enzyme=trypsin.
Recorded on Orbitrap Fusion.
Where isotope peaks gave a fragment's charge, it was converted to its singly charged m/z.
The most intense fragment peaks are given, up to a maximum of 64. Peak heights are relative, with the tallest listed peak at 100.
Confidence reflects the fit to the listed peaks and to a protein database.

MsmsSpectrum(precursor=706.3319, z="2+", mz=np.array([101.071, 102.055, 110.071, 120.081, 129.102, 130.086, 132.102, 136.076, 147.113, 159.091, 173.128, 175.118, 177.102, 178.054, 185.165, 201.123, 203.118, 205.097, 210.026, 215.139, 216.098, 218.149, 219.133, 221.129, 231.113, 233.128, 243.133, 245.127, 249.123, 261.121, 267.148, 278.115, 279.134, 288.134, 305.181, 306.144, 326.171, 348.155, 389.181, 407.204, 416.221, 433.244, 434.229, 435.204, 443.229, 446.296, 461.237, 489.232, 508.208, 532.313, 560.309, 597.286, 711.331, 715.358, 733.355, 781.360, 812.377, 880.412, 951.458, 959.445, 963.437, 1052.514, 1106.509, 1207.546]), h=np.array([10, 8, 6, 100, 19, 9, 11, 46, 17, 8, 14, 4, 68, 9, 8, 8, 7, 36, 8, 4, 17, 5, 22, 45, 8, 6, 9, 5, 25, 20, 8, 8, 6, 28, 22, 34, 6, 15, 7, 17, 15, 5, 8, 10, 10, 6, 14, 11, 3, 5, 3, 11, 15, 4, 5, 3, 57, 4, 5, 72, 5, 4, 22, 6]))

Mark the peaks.
102.055 imm(E), 120.081 imm(F), 129.102 y1-H2O, 130.086 y1-NH3, 136.076 imm(Y), 147.113 y1, 177.102 a2, 201.123 y2-NH3, 205.097 b2, 216.098 internal TN, 218.149 y2, 221.129 internal FT-CO, 231.113 internal FT-H2O, 249.123 internal FT, 278.115 internal NY, 288.134 b3-H2O, 305.181 y3, 306.144 b3, 434.229 y4, 435.204 b4-H2O, 597.286 y5, 711.331 y6, 812.377 y7, 959.445 y8, 1106.509 y9, 1207.546 y10

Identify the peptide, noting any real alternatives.
GFTFFTNYESAK
P(correct): 99%

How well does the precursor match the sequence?
The calculated value is m/z 706.3301, and the resulting error is +2.6 ppm.